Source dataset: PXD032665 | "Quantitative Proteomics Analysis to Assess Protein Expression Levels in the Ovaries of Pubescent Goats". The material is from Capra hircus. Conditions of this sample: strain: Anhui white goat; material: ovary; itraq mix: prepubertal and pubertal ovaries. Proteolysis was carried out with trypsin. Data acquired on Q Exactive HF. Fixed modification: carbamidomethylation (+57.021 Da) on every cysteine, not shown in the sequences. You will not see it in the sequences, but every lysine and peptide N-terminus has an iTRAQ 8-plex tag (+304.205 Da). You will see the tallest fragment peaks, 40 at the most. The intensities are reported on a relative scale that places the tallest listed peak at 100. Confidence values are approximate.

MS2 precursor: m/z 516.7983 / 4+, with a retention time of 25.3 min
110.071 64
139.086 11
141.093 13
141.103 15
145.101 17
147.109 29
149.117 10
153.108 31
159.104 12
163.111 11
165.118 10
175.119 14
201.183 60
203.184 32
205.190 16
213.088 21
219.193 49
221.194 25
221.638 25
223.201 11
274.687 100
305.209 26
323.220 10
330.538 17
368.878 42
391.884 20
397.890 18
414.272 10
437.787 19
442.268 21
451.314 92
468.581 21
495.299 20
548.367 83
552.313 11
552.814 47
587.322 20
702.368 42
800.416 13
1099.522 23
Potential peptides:
- HKDDSPDLPK | almost certain
Bonds covered: 8 of 9 | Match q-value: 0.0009
Ion assignments:
| m/z | ion |
|---|---|
| 110.071 | immonium H |
| 221.638 | b1^2 |
| 274.687 | y2^2 |
| 305.209 | tag ion |
| 330.538 | b3^3 |
| 368.878 | b4^3 |
| 397.890 | b5^3 |
| 414.272 | a1 |
| 437.787 | b2^2 |
| 442.268 | b1 |
| 451.314 | y1 |
| 468.581 | b7^3 |
| 495.299 | b3^2 |
| 548.367 | y2 |
| 552.814 | b4^2 |
| 587.322 | b5-H2O^2 |
| 702.368 | b7^2 |